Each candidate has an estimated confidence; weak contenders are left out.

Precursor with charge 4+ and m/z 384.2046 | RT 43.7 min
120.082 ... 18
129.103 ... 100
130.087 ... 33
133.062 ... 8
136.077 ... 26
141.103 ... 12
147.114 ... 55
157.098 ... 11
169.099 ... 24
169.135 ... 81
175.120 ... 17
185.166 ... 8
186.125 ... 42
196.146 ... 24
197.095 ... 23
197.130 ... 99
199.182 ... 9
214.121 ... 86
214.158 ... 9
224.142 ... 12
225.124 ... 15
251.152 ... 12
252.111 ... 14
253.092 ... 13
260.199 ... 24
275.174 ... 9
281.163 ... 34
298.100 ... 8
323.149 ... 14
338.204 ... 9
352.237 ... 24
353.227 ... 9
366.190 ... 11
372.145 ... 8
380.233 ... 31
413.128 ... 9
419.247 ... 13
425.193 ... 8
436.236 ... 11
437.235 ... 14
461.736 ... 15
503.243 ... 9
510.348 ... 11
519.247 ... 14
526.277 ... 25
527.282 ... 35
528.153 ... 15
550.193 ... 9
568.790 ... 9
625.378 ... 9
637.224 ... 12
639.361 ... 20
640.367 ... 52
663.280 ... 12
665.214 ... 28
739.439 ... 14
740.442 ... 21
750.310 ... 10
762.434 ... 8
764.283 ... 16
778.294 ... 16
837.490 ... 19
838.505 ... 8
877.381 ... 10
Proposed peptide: QLGVVDC(cam)HDHLIK 0.99
Modified residues: carbamidomethylation on C7
Theoretical neutral mass: 1532.7769 Da
Share of listed intensity explained: 30%
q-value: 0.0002
Order not shown by the fragments: Q1-V4, H10-L11
Peak assignments: 129.10 is y1-H2O | 130.09 is y1-NH3 | 147.11 is y1 | 214.16 is a2 | 224.14 is b2-H2O | 225.12 is b2-NH3 | 260.20 is y2 | 281.16 is b3-H2O | 380.23 is b4-H2O | 413.13 is int(DC(cam)H) | 461.74 is y7++ | 503.24 is int(HDHL) | 510.35 is y4 | 519.25 is y8++ | 528.15 is int(DC(cam)HD) | 568.79 is y9++ | 625.38 is y5 | 762.43 is y6

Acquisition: Protease used: trypsin. Acquisition: HCD on Orbitrap Fusion Lumos.